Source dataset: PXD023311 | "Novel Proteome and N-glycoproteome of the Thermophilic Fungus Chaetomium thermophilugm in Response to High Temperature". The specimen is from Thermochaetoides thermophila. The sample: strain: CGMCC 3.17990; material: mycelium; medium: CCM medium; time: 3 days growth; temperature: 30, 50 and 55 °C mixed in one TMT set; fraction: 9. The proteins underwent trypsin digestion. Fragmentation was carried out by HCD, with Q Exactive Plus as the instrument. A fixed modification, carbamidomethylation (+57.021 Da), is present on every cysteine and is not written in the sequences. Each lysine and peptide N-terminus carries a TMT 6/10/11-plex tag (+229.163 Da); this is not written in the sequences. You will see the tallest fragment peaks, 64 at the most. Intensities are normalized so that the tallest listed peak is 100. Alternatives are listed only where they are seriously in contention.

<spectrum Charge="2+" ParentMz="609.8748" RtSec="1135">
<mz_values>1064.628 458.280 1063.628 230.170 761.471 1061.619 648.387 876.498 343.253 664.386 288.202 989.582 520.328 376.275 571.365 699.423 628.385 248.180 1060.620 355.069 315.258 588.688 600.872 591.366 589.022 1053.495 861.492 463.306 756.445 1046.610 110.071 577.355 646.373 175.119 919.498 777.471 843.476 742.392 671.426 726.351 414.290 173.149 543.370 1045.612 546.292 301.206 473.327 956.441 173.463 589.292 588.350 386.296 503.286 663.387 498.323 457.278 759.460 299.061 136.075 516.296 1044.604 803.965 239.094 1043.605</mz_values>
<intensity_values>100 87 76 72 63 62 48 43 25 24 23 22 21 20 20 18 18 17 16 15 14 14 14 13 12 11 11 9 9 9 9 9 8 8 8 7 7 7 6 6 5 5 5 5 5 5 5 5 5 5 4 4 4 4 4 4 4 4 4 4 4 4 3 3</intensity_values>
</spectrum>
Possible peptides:
- LDLGAGSK 99%
Modified residues: only the fixed ones; Chemical formula: C48[13C]8H97N11[15N]2O16; Calculated mass: 1217.7385 Da; Error: -2.9 ppm; Bond coverage: 7 of 7; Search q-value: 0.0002; Observed mass: 1217.735 Da; Residues the ladder does not order: none
Fragment assignments: y1 at 376.275 | y2 at 463.306 | y3 at 520.328 | y4 at 591.366 | y5 at 648.387 | y6 at 761.471 | y7 at 876.498 | b1 at 343.253 | b2 at 458.280 | b3 at 571.365 | b4 at 628.385 | b5 at 699.423 | b6 at 756.445 | b7 at 843.476 | a1 at 315.258 | a3 at 543.370 | a5 at 671.426 | prec-18^2+ at 600.872 | whole tag at 230.170